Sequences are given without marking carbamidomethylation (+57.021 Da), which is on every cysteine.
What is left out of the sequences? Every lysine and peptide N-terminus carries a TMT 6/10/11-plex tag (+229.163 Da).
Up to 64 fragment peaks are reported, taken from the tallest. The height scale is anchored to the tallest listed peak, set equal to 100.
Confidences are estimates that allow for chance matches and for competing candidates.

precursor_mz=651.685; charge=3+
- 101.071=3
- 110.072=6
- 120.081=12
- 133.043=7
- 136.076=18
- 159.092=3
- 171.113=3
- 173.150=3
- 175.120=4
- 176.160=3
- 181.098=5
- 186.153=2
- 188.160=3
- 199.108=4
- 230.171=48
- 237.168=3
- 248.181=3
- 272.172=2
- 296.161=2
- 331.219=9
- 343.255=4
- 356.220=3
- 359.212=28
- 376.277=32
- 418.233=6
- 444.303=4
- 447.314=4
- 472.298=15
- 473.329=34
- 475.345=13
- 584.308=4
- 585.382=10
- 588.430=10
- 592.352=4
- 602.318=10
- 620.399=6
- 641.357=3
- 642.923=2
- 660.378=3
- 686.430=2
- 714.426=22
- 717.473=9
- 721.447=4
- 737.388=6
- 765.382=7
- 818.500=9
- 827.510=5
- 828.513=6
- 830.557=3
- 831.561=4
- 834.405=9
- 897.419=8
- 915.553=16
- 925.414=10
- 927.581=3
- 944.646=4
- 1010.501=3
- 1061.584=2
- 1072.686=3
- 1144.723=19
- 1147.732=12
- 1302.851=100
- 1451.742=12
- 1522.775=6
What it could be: {"MGPSYCLPPTFPK": 0.99}
Molecular formula: C85[13C]8H143N17[15N]2O22S2; Organism: Homo sapiens; Precursor neutral mass: 1952.033 Da
Peak identities:
- tag ion, 230.171
- y2, 473.329
- y1, 376.277
- imm(Y), 136.076
- y6, 915.553
- imm(F), 120.081
- b4, 602.318
- b6, 925.414
- y5, 818.500
- a6, 897.419
- b5, 765.382
- imm(C(cam)), 133.043
- a5, 737.388
- y3, 620.399
- b2, 418.233
- y4, 721.447
- b4-H2O, 584.308
- y2++, 237.168
- internal PPT, 296.161

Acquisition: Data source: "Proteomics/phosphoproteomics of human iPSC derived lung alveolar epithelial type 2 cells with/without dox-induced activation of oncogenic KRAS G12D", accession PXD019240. The biological source of the sample is Homo sapiens. Experimental condition: strain: iPSC line with NKX2-1 GFP and SFTPC tdTomato reporters; material: iPSC-derived alveolar epithelial type 2 cells; genotype: doxycycline-inducible KRAS G12D in AAVS1; extract: whole proteome; tmt mix: doxycycline vs vehicle. The proteins were cleaved with trypsin. Source instrument: Q Exactive HF-X. Charge deconvolution was applied to those fragments whose charge was readable.